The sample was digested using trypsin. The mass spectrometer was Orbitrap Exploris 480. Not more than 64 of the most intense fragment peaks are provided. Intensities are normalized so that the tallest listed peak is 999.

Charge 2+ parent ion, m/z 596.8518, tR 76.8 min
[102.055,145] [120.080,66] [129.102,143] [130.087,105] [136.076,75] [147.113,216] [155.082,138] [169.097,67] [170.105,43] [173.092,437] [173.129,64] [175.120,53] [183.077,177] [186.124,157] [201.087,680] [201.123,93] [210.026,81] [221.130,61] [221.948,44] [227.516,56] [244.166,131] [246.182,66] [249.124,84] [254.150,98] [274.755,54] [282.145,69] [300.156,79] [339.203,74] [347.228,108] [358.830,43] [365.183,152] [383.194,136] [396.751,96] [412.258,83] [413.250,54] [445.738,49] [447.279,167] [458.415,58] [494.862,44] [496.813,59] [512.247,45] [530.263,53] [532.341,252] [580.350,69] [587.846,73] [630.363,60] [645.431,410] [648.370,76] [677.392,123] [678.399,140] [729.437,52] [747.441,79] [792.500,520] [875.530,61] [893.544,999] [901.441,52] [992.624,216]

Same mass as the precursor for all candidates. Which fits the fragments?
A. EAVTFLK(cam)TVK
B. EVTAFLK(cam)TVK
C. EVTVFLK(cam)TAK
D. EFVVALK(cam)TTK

Option A. In terms of matched b and y ions, the counts are 13 for A, 7 for B, 1 for C and 1 for D.

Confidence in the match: 90%
Peaks accounted for: 102.055 is a1 | 120.080 is immonium F | 129.102 is y1-H2O | 130.087 is y1-NH3 | 147.113 is y1 | 173.092 is a2 | 173.129 is internal VT-CO | 183.077 is b2-H2O | 201.087 is b2 | 201.123 is internal VT | 221.130 is internal TF-CO | 246.182 is y2 | 249.124 is internal TF | 282.145 is b3-H2O | 300.156 is b3 | 347.228 is y3 | 383.194 is b4-H2O | 396.751 is y6^2 | 447.279 is y7^2 | 496.813 is y8^2 | 530.263 is b5-H2O | 532.341 is y4 | 587.846 is precursor-H2O^2 | 645.431 is y5 | 792.500 is y6 | 875.530 is y7-H2O | 893.544 is y7 | 992.624 is y8